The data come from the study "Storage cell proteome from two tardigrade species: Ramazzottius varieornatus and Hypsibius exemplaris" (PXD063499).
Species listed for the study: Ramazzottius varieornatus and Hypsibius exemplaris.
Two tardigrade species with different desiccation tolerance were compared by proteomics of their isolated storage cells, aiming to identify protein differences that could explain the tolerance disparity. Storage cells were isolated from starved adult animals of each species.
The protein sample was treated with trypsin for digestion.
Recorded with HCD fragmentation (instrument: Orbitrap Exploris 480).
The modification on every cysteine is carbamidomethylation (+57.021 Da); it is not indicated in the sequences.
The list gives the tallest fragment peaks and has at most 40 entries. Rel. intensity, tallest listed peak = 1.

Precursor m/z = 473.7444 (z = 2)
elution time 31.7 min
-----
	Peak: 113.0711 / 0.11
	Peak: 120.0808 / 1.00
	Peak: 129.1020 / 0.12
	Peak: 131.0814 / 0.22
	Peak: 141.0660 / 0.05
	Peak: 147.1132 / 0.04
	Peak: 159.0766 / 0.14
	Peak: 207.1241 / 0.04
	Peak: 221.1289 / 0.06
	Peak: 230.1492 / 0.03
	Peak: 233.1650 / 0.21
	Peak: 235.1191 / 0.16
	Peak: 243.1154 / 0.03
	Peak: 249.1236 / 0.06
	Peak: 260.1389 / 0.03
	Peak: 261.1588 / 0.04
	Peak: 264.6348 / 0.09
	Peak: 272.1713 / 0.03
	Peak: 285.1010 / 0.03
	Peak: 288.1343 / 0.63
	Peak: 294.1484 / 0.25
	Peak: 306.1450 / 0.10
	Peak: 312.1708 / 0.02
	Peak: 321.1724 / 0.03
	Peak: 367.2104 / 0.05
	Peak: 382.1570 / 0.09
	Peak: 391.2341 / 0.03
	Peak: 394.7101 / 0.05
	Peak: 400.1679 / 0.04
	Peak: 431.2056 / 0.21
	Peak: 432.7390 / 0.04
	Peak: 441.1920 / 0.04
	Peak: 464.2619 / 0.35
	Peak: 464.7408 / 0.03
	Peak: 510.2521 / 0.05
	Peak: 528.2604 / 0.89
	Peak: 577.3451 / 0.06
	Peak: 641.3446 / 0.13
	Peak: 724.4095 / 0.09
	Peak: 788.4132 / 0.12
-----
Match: GTFLPHM(ox)K
Certainty: near certain
Mods: oxidation on M7 | Formula: C43H67N11O11S | Calculated mass: 945.4742 Da | Error: +0.0 ppm | Bonds covered: 6 of 7 | Measured neutral mass: 945.474 Da | Residues the ladder does not order: G1-T2
Matched peaks: 120.0808: imm F, 528.2604: y(4), 288.1343: b(3)-18, 464.2619: y(4)-64, 294.1484: y(2), 131.0814: a(2), 431.2056: y(3), 233.1650: int FL-28, 235.1191: int PH, 159.0766: b(2), 641.3446: y(5), 788.4132: y(6), 129.1020: y(1)-18, 306.1450: b(3), 382.1570: int PHM(ox), 724.4095: y(6)-64, 264.6348: y(4)^2, 221.1289: int TF-28, 577.3451: y(5)-64, 249.1236: int TF, 510.2521: y(4)-18, 394.7101: y(6)^2, 141.0660: b(2)-18, 367.2104: y(3)-64, 261.1588: int FL, 147.1132: y(1), 207.1241: int PH-28, 230.1492: y(2)-64, 321.1724: y(5)^2, 285.1010: int HM(ox), 464.7408: parent-18^2